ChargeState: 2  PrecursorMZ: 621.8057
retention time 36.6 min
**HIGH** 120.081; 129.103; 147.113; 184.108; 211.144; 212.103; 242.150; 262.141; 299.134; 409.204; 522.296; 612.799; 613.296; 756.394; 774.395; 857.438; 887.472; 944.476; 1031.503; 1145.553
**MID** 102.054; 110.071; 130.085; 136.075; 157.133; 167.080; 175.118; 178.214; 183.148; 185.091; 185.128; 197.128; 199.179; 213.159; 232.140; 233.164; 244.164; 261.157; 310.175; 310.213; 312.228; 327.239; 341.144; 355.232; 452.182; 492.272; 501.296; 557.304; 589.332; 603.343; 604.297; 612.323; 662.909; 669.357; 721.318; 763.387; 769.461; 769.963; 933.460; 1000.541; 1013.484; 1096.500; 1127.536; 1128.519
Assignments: F immonium at 120.081; y(1)-H2O at 129.103; y(1)-NH3 at 130.085; y(1) at 147.113; a(2) at 184.108; b(2) at 212.103; int FL-CO at 233.164; int FL at 261.157; y(2) at 262.141; b(3) at 299.134; y(3) at 409.204; y(4) at 522.296; precursor-H2O(2+) at 612.799; precursor-NH3(2+) at 613.296; y(5) at 669.357; b(7) at 721.318; y(6) at 756.394; y(7) at 857.438; y(8) at 944.476; y(9)-H2O at 1013.484; y(9) at 1031.503; b(10) at 1096.500; y(10)-H2O at 1127.536; y(10)-NH3 at 1128.519; y(10) at 1145.553
Putative peptide: PNSSTSFLFDK, confident, 99%
Modified residues: none; Molecular formula: C56H83N13O19; Calculated monoisotopic mass: 1241.5928 Da; Error: +3.2 ppm; Share of listed intensity explained: 62%; Bond coverage: 10 of 10; Termini: one end was not made by the enzyme

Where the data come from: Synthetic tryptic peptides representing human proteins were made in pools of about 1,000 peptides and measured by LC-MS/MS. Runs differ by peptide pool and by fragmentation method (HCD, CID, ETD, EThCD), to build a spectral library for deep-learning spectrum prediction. Conditions of this sample: run type: standard; material: synthetic tryptic peptide pool. MS instrument: Orbitrap Fusion ETD | fragmentation: HCD. Source: synthetic peptides.